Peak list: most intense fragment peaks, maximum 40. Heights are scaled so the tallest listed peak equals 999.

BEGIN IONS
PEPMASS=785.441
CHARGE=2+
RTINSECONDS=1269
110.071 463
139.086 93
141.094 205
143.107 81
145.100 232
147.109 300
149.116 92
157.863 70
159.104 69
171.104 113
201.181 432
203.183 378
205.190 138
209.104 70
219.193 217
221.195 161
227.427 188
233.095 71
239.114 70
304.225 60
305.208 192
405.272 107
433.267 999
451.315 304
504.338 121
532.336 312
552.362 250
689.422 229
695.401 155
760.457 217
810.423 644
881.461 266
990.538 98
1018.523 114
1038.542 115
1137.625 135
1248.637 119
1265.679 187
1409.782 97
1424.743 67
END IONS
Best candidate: [iTRAQ8plex]-QVYDAHTK[iTRAQ8plex], high, 99%
Molecular formula: C56[13C]14H112N18[15N]2O20
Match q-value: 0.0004
Residues whose order the peaks leave open: none
What each peak is:
* 433.267 = b1
* 810.423 = b4
* 110.071 = imm. H
* 532.336 = b2
* 451.315 = y1
* 881.461 = b5
* 552.362 = y2
* 689.422 = y3
* 760.457 = y4
* 305.208 = tag ion
* 695.401 = b3
* 1137.625 = y7
* 504.338 = a2
* 1038.542 = y6
* 1018.523 = b6
* 405.272 = a1
* 239.114 = int. HT

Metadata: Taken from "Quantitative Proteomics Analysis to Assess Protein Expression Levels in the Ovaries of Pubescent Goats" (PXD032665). organism=Capra hircus. The sample: strain: Anhui white goat; material: ovary; itraq mix: prepubertal and pubertal ovaries. Digest: trypsin. MS used: Q Exactive HF.